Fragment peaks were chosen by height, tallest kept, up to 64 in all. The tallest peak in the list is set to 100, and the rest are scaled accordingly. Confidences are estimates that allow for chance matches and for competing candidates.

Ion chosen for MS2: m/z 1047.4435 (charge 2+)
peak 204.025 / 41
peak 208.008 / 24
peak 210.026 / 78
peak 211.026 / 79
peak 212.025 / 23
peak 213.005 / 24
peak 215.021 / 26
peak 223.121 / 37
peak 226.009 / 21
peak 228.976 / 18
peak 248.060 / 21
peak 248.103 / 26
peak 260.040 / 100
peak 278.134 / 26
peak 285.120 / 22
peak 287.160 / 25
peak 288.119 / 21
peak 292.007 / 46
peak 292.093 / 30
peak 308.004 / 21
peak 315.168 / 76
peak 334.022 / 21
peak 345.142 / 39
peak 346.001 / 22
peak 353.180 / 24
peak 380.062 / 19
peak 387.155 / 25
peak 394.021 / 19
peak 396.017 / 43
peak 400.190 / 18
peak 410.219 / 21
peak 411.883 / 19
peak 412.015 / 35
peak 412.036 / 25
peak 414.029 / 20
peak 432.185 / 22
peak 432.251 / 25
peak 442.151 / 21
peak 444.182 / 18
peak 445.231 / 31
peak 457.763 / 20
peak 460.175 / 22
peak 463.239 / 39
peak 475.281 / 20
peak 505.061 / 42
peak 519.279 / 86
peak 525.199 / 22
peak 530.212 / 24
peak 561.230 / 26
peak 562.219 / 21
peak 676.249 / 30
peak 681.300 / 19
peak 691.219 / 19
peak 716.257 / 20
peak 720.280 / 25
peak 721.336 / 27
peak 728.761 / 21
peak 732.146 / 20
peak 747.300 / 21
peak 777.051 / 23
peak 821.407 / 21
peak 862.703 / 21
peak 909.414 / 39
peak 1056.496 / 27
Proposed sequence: GSAEDESQSFFTSSDSPTSK
Probability correct: 0.90
Other candidates: none in contention
Modified residues: none
Elemental formula: C86H128N22O39
Precursor mass error: +0.7 ppm
Matched intensity: 17%
Cleavages seen: 8 of 19
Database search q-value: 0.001
Protein: Serine/threonine-protein kinase Haspin homolog ALK2 (ALK2, P32789)
Residues: 55-74
Precursor neutral mass: 2092.872 Da
Interpreted peaks: 345.142 -> b4, 432.251 -> y4, 442.151 -> b5-H2O, 460.175 -> b5, 519.279 -> y5, 676.249 -> b7, 721.336 -> y7, 909.414 -> y9, 1056.496 -> y10

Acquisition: The specimen is from Saccharomyces cerevisiae. Isolated mitochondria solubilised in urea/thiourea, reduced, alkylated, trypsin digested (or on-bead digestion after immunoprecipitation), C18 stage-tip desalting; nano-LC C18 90 min gradient on Impact II Q-TOF, data-dependent top-18 MS/MS. Recorded for this sample: material: mitochondria. Digestion protease: trypsin. Mass spectrometer: impact II. Fragment m/z values are singly charged equivalents where a charge could be assigned, and as recorded otherwise.